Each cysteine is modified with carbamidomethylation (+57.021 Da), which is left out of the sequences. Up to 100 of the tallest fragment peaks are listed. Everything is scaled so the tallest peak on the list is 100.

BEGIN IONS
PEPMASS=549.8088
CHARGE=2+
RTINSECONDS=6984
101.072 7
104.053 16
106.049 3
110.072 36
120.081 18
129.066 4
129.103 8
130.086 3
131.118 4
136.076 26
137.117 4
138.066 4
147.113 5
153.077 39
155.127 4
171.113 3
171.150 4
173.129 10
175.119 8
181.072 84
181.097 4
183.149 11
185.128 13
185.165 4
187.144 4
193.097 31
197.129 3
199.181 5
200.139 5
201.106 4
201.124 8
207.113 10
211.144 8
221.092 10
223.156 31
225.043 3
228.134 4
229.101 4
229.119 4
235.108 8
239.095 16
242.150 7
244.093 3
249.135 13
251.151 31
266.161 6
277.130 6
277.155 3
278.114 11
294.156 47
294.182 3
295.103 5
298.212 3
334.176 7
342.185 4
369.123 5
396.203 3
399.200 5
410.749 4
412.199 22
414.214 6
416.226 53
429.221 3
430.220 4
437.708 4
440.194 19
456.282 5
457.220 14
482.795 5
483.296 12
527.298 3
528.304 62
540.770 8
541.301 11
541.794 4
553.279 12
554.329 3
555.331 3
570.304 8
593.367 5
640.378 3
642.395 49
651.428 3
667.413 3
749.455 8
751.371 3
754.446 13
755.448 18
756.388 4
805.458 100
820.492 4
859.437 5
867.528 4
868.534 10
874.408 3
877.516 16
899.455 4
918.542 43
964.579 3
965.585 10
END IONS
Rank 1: (+43.01)-HIYLLPSGR
Confidence in the match: 99%
PTMs: carbamylation on the N-terminus; Precursor mass error: +4.4 ppm; Matched intensity: 45%; Source protein: Aspartate aminotransferase, cytoplasmic (GOT1, P17174); Residues: 379-387; Neutral mass: 1097.603 Da; Order not shown by the fragments: P6-G8
Ion assignments: 175.119 -> y1, 416.226 -> y4, 642.395 -> y6, 805.458 -> y7, 918.542 -> y8, 181.072 -> b1, 294.156 -> b2, 457.220 -> b3, 570.304 -> b4, 399.200 -> y4-17, 153.077 -> a1, 266.161 -> a2, 429.221 -> a3, 183.149 -> int. LP-28, 211.144 -> int. LP, 277.155 -> int. IY, 110.072 -> imm(H), 136.076 -> imm(Y)

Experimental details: Sample species: Homo sapiens. Sample conditions: material: cells; strain: 143B.TK- and its rho0 derivative (mixed); method: SILAC labelling, Q Exactive; silac mix: rho0 cells versus parental 143B.TK- cells. Protein cleavage by trypsin. Fragmentation used: HCD.